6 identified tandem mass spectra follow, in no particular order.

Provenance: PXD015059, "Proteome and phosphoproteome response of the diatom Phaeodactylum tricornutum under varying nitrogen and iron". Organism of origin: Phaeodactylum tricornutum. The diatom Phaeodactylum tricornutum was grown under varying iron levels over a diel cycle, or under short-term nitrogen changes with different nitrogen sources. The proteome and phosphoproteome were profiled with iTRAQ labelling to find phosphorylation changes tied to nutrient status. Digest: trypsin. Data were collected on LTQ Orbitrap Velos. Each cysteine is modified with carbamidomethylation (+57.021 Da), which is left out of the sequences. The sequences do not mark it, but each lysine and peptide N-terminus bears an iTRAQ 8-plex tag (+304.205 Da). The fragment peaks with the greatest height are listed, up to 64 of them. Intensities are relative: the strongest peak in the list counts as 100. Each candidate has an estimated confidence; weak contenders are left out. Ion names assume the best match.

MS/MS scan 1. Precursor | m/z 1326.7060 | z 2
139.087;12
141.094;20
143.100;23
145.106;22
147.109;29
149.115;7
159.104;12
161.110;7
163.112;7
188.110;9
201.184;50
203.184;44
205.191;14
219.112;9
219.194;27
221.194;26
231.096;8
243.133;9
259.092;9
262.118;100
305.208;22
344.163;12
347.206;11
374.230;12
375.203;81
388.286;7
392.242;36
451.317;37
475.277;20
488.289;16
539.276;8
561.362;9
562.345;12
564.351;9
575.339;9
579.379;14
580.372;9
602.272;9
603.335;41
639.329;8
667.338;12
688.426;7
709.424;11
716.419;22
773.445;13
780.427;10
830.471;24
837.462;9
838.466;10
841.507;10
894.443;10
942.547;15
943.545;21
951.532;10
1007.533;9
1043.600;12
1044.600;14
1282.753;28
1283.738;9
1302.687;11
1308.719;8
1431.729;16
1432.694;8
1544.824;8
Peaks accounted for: 392.242 b1, 475.277 b2-64, 539.276 b2, 603.335 b3-64, 639.329 a3, 667.338 b3, 716.419 b4-64, 773.445 b5-64, 780.427 b4, 841.507 y4, 942.547 y5, 943.545 b7-64, 1007.533 b7, 1043.600 y6, 1044.600 b8-64
Proposed peptides:
  SM[Oxidation]QLGGITEEEITTKYNL selected as M+1 | 0.85

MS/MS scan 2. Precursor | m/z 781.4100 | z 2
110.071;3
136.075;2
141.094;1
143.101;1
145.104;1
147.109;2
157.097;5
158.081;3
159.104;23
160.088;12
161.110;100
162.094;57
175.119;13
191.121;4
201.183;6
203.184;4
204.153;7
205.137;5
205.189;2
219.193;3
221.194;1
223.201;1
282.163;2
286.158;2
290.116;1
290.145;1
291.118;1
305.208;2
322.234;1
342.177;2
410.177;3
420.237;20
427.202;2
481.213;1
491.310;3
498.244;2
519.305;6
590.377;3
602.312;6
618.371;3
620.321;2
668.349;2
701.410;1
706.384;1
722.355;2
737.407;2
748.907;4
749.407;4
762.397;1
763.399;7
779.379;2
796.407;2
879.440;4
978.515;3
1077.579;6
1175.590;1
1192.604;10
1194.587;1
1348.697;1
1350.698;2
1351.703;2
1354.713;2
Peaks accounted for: 110.071 imm(H), 175.119 y1, 290.145 y2, 410.177 y3-17, 420.237 b1, 427.202 y3, 481.213 y4-17, 491.310 a2, 498.244 y4, 519.305 b2, 590.377 a3, 618.371 b3, 668.349 y6, 701.410 b4-64, 748.907 prec-64^2, 749.407 prec-64^2+i, 779.379 y7-17, 796.407 y7, 879.440 y8-64, 978.515 y9-64, 1077.579 y10-64
Proposed peptides:
  DVVM[Oxidation]QGLAHDR selected as M+1 | 0.99

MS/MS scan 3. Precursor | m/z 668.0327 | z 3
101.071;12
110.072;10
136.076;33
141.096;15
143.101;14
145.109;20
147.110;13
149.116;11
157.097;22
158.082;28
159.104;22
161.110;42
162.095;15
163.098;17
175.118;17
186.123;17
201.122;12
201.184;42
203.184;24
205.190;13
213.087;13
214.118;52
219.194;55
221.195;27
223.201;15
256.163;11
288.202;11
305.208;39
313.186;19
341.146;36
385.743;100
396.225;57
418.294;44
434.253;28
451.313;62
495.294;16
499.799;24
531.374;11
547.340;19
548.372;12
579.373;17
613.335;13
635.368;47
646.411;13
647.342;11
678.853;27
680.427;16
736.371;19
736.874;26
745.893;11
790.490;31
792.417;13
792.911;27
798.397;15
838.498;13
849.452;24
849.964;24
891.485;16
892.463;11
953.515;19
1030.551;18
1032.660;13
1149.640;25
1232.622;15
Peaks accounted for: 136.076 imm(Y), 385.743 y3^2, 418.294 b1, 434.253 y4-18^2, 451.313 y1, 499.799 y5^2, 531.374 b2, 646.411 b3, 678.853 y8^2, 736.371 y9^2, 736.874 y9^2+i, 792.911 y10^2, 1232.622 b8
Proposed peptides:
  ILN[Deamidated]NEDIDYRK | 0.95

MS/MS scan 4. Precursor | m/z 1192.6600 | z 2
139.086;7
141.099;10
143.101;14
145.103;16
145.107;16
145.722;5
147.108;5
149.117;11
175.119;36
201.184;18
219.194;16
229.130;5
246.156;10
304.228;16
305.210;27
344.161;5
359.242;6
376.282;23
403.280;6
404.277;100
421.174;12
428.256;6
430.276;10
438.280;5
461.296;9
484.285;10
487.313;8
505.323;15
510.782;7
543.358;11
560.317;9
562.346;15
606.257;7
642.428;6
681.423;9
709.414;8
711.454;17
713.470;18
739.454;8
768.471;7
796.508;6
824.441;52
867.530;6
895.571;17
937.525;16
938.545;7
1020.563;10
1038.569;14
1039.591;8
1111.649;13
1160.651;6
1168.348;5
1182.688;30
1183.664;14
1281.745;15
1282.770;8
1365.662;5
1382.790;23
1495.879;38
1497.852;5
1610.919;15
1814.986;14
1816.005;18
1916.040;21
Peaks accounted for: 175.119 y1, 229.130 y2-17, 246.156 y2, 305.210 tag ion, 359.242 y3, 376.282 a1, 404.277 b1, 430.276 y4, 487.313 b2-18, 505.323 b2, 543.358 y5, 562.346 b3, 642.428 y6, 681.423 a4, 709.414 b4, 713.470 y7, 824.441 b5, 895.571 y9-64, 937.525 b6, 1020.563 b7-18, 1038.569 b7, 1183.664 prec-17^2, 1281.745 y13-64, 1382.790 y14-64, 1495.879 y15-64, 1814.986 y18-64, 1916.040 y19-64
Proposed peptides:
  VTGFDITVASEVM[Oxidation]AVLALAR selected as M+1 | 0.99

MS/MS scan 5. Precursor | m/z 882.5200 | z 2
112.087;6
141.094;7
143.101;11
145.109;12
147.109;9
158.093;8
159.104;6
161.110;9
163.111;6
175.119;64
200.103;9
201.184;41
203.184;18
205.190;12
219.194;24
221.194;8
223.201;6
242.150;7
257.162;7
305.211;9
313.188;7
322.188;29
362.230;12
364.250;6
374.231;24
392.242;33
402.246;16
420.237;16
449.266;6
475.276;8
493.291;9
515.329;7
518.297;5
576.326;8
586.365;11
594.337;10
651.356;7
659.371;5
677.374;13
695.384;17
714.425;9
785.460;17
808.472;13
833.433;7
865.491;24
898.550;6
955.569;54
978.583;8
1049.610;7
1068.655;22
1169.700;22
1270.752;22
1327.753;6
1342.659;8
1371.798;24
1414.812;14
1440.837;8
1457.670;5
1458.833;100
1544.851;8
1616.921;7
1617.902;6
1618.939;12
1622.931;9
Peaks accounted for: 112.087 imm(R-17), 158.093 y1-17, 175.119 y1, 200.103 int. AQ, 242.150 int. GLA, 257.162 y2-17, 305.211 tag ion, 313.188 int. LAQ, 364.250 a1, 392.242 b1, 402.246 y4, 475.276 b2-18, 493.291 b2, 515.329 y5, 576.326 b3-18, 586.365 y6, 594.337 b3, 677.374 b4-18, 695.384 b4, 714.425 y7, 785.460 y8, 808.472 b5, 865.491 b6, 898.550 y9, 955.569 y10, 978.583 b7, 1049.610 b8, 1068.655 y11, 1169.700 y12, 1270.752 y13, 1371.798 y14
Proposed peptides:
  STTTIGLAQALGAVR selected as M+1 | 0.99

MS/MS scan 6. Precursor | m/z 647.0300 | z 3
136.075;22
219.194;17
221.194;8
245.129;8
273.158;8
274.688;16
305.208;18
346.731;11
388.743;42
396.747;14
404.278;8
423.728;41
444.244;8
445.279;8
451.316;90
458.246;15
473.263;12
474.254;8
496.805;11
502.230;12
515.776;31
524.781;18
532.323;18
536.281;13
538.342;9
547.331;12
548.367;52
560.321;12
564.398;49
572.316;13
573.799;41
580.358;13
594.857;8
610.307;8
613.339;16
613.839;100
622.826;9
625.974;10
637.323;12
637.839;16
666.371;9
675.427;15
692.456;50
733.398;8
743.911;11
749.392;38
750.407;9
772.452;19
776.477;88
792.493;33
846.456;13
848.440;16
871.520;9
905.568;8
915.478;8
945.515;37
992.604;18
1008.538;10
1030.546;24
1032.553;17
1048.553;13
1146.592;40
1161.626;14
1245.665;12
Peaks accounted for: 274.688 y2^2, 305.208 tag ion, 396.747 y4^2, 404.278 b1, 451.316 y1, 548.367 y2, 792.493 y4, 846.456 b6, 915.478 b7-18, 1032.553 b8
Proposed peptides:
  VAN[Deamidated]GQASVDPFPK | 0.85
  VANGQ[Deamidated]ASVDPFPK | 0.10
These differ only in where the modification sits.